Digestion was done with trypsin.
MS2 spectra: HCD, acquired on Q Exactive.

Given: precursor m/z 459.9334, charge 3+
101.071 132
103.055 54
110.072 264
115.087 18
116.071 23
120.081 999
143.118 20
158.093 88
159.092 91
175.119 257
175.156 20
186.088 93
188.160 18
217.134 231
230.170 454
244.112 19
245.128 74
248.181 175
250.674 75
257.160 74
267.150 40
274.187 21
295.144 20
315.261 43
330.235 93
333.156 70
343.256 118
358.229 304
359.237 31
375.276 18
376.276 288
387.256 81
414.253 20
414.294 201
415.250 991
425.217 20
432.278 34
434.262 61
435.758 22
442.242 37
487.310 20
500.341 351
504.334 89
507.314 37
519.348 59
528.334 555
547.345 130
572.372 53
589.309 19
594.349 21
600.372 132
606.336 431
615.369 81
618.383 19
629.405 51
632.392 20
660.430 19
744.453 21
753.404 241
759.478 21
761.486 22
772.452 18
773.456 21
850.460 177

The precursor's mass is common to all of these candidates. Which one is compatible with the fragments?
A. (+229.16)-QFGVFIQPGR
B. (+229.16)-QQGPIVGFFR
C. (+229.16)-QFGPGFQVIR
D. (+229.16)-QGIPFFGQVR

D: (+229.16)-QGIPFFGQVR. The counts of b and y ions that match are 2 for A, 2 for B, 2 for C and 9 for D.

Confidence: confident, 99%
Fragment annotation:
mz,ion
175.119,y1
274.187,y2
606.336,y5
753.404,y6
850.460,y7
358.229,b1
415.250,b2
528.334,b3
772.452,b5
158.093,y1-NH3
257.160,y2-NH3
442.242,y4-NH3
589.309,y5-NH3
330.235,a1
387.256,a2
500.341,a3
186.088,int GQ
217.134,int PF-CO
245.128,int PF
267.150,int FF-CO
295.144,int FF
333.156,int FGQ
101.071,imm. Q
120.081,imm. F
230.170,tag ion